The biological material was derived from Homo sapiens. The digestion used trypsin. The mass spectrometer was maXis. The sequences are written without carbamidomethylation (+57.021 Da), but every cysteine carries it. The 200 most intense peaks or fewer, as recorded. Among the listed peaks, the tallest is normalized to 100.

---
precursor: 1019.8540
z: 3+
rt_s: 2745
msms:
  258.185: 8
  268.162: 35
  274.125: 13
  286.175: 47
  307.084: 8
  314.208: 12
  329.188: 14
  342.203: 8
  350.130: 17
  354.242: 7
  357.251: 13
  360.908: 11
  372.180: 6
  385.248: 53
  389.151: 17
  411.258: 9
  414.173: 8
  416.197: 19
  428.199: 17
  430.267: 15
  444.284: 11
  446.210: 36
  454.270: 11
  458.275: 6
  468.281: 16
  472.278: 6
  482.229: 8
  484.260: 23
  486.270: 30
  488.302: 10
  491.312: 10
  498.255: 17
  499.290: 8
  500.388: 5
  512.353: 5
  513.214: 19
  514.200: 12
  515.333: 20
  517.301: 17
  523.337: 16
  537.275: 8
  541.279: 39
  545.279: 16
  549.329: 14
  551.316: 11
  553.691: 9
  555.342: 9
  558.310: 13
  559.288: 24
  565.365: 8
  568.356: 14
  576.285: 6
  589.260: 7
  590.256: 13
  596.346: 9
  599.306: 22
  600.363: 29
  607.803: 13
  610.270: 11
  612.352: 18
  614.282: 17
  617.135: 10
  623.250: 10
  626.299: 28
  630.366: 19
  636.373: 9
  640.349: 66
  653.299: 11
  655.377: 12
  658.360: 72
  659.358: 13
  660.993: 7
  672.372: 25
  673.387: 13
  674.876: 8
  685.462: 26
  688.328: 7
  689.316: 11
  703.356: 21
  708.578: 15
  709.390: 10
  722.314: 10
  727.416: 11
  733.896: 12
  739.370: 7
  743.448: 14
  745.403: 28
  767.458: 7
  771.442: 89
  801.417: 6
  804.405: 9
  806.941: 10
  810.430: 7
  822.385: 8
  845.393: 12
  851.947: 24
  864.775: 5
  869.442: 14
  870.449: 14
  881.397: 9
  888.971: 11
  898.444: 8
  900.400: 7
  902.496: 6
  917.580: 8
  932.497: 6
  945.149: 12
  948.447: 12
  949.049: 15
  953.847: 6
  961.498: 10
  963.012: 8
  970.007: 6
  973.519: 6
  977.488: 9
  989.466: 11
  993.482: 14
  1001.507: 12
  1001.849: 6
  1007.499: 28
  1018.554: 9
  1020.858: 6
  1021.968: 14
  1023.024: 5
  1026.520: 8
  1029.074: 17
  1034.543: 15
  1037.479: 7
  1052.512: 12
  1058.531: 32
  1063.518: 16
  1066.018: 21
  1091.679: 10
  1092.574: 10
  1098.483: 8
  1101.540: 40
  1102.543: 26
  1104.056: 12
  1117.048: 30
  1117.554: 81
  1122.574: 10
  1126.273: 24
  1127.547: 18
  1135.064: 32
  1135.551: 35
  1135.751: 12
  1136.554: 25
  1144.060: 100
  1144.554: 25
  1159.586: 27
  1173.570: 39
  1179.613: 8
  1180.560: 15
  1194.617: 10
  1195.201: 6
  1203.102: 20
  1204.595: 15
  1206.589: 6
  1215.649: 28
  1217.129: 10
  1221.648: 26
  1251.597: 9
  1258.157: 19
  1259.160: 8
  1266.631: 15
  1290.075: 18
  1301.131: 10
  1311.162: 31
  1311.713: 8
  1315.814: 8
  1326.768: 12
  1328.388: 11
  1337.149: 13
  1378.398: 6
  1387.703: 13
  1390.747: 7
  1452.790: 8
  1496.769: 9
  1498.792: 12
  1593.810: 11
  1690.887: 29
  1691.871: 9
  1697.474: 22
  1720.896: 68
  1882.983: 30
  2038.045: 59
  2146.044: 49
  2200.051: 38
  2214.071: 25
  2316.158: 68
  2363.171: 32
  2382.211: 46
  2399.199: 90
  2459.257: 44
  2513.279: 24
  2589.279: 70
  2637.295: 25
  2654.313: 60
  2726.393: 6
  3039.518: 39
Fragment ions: no ion series assigned
First choice: not identified
Observed mass: 3056.540 Da